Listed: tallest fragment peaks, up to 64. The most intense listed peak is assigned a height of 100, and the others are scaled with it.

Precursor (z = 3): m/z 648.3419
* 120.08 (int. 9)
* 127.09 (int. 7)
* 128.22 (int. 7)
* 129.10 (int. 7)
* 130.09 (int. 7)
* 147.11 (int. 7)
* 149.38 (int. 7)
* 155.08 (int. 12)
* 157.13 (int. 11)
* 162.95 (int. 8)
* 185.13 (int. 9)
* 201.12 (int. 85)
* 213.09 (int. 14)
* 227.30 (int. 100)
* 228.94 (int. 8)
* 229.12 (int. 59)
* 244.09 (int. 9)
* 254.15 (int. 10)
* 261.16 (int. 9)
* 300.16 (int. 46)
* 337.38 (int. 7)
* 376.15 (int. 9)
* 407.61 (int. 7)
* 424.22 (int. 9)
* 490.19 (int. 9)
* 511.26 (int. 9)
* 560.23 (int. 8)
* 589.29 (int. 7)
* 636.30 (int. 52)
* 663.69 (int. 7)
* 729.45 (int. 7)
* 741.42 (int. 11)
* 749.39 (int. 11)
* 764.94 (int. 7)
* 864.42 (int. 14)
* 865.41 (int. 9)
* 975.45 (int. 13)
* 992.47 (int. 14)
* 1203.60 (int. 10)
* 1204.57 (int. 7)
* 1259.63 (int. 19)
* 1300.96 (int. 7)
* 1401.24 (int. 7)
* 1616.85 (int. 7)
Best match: DIAISAIGPIQDLPDYNK 0.99
Modifications: none; Molecular formula: C87H139N21O29; Monoisotopic mass: 1942.0048 Da; Precursor mass error: -0.5 ppm; Intensity explained: 63%; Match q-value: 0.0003; Precursor neutral mass: 1942.004 Da
Identified fragments:
a2: 201.12
b2: 229.12
y5: 636.30
b3: 300.16
y11: 1259.63
y8: 992.47
int PD: 213.09
y7: 864.42
y8-NH3: 975.45
int GP: 155.08
y6: 749.39
int IA-CO: 157.13
b8: 741.42
int IA: 185.13
int QD: 244.09
y2: 261.16
int PDYN: 490.19
int PDY: 376.15
y3: 424.22
y1-H2O: 129.10
y1: 147.11
y1-NH3: 130.09
int GP-CO: 127.09

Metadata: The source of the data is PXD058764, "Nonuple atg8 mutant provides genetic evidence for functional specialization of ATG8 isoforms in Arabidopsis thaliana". Biological source: Arabidopsis thaliana. Digestion protease: trypsin. The spectra come from Orbitrap Exploris 480, and fragmentation was by HCD.